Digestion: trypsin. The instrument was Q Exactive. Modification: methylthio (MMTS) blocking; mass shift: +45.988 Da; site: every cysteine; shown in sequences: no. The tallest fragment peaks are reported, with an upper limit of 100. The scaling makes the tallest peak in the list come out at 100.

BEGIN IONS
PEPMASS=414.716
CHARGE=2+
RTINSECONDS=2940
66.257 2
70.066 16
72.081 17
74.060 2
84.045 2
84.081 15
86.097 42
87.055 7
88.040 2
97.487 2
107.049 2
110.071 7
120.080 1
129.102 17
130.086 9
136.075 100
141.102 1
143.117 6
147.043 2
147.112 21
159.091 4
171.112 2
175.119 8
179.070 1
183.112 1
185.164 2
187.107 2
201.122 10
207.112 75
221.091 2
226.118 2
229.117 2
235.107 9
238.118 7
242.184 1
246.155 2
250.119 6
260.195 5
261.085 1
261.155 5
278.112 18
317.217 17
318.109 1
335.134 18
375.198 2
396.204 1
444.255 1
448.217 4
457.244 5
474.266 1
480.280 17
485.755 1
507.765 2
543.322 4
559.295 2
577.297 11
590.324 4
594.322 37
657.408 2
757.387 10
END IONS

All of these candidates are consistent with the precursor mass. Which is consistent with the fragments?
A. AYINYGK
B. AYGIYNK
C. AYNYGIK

Option: C; peptide: AYNYGIK. The matched b and y ions number 4 for A, 5 for B and 7 for C.

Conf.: 99%
Peak labels:
136.075: Y immonium
207.112: a2
86.097: L/I immonium
594.322: y5
147.112: y1
278.112: internal-YN
335.134: internal-NYG
129.102: y1-H2O
317.217: y3
480.280: y4
84.081: K-NH3 immonium
577.297: y5-NH3
757.387: y6
235.107: b2
130.086: y1-NH3
87.055: N immonium
143.117: internal-GI-CO
250.119: internal-YN-CO
260.195: y2
448.217: internal-NYGI
171.112: internal-GI
221.091: internal-YG
242.184: y2-H2O